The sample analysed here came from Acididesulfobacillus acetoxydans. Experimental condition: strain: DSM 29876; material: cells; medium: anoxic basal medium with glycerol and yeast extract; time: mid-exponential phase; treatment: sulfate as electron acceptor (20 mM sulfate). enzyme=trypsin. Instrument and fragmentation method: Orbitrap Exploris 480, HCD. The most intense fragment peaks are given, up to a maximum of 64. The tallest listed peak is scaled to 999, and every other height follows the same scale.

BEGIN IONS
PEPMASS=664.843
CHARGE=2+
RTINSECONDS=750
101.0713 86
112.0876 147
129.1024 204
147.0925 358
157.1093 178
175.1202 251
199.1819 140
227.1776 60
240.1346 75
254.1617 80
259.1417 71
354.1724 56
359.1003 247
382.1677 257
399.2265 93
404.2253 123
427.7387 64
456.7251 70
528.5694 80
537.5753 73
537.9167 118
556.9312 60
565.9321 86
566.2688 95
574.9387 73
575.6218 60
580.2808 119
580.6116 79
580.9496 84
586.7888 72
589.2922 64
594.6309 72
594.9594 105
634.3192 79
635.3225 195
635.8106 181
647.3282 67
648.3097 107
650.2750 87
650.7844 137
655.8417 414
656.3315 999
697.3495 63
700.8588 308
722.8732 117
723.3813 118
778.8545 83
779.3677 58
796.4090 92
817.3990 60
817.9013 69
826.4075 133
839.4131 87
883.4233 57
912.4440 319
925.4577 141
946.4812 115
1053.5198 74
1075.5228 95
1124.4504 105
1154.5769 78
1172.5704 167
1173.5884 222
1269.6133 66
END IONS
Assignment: RPEWQVEQTR
Confidence: firm, 99%
Formula: C57H89N19O18
Calculated monoisotopic mass: 1327.6633 Da
Explained intensity: 37%
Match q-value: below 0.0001
Protein: Bacterial regulatory proteins, tetR family (DEACI_3333, A0A8S0WQJ0)
Species: Acididesulfobacillus acetoxydans
Stretches of unproven order: W4-Q5
Peaks accounted for: {"101.0713": "Q immonium", "112.0876": "R-NH3 immonium", "157.1093": "y1-H2O", "175.1202": "y1", "254.1617": "b2", "259.1417": "y2-NH3", "404.2253": "y3", "586.7888": "y9^2", "655.8417": "p-H2O^2", "656.3315": "p-NH3^2", "697.3495": "b5", "796.4090": "b6", "925.4577": "b7", "946.4812": "y7", "1053.5198": "b8", "1075.5228": "y8", "1154.5769": "b9", "1172.5704": "y9"}